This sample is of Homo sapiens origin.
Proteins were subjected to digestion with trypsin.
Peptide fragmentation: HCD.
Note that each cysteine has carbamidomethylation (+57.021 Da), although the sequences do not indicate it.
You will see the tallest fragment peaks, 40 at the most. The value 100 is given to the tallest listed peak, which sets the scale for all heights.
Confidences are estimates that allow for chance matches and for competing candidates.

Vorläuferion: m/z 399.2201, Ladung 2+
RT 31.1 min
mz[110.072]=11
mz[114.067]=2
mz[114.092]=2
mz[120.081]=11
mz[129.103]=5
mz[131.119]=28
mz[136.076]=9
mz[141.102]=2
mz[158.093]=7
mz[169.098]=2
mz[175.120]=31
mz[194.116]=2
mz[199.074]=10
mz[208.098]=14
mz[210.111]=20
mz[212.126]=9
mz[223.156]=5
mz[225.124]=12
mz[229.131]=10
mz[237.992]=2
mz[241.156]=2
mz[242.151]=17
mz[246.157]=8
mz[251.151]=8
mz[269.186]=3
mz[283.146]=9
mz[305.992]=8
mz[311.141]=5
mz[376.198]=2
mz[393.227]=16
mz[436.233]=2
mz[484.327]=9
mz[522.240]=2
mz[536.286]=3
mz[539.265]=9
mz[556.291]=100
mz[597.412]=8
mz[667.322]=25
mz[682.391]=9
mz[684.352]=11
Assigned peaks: 120.081 (imm. F), 136.076 (imm. Y), 158.093 (y1-NH3), 175.120 (y1), 225.124 (b2-NH3), 229.131 (y2-NH3), 242.151 (b2), 246.157 (y2), 283.146 (int(YF-CO)), 311.141 (int(YF)), 376.198 (y3-NH3), 393.227 (y3), 539.265 (y4-NH3), 556.291 (y4), 667.322 (y5-NH3), 684.352 (y5)
Best match: LQYFAR
ID confidence: confident, 99%
Other candidates: none
Modifications: none
Chemical formula: C38H56N10O9
Calculated monoisotopic mass: 796.4232 Da
Precursor mass error: +3.1 ppm
Explained intensity: 63%
Backbone bonds with an ion: 5 of 5
From protein: Apoptosis inhibitor 5 (API5, Q9BZZ5)
Protein positions: 377-382
Measured neutral mass: 796.426 Da
Stretches of unproven order: none